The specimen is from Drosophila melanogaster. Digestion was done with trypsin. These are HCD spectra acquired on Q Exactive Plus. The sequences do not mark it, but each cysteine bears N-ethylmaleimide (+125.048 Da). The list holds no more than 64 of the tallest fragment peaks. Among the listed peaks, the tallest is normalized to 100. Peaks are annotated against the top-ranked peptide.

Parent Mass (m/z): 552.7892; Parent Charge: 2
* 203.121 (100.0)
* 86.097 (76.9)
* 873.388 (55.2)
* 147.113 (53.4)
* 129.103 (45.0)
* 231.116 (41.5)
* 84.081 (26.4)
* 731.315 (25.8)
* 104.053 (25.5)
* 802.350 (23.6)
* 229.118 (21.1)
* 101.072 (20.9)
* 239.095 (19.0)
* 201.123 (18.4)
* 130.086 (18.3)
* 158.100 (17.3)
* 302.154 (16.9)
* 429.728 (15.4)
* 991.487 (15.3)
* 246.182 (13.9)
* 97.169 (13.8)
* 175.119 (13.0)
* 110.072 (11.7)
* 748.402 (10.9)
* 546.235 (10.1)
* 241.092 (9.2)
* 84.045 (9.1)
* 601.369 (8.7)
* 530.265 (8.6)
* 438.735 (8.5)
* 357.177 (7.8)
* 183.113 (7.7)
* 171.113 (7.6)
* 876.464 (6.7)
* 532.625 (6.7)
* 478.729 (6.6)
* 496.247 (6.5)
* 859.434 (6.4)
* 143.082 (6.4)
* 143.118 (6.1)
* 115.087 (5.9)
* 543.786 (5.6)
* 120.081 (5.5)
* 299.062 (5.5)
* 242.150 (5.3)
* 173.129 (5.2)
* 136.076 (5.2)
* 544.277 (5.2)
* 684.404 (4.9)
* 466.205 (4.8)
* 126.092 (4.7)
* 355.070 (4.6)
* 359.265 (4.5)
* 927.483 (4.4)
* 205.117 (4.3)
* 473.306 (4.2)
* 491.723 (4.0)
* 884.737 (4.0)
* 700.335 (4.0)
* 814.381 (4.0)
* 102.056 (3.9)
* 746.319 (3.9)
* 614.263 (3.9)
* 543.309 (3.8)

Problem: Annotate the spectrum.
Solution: [(147.113, "y1"), (246.182, "y2"), (359.265, "y3"), (473.306, "y4"), (601.369, "y5"), (748.402, "y6"), (876.464, "y7"), (438.735, "y7(2+)"), (991.487, "y8"), (496.247, "y8(2+)"), (229.118, "b2"), (357.177, "b3"), (746.319, "b6"), (129.103, "y1-H2O"), (130.086, "y1-NH3"), (684.404, "y6-CH4SO"), (859.434, "y7-NH3"), (927.483, "y8-CH4SO"), (614.263, "b5-H2O"), (201.123, "a2"), (543.786, "parent-H2O(2+)"), (544.277, "parent-NH3(2+)"), (84.045, "imm Q-NH3"), (84.081, "imm K-NH3"), (86.097, "imm L/I"), (101.072, "imm Q"), (104.053, "imm M")]

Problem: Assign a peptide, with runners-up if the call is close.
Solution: {"LDQM(+15.99)QNLVK": "99%"}

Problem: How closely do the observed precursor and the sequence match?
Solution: Calc. m/z 552.7895, error -0.6 ppm.

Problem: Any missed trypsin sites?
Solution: The peptide contains none.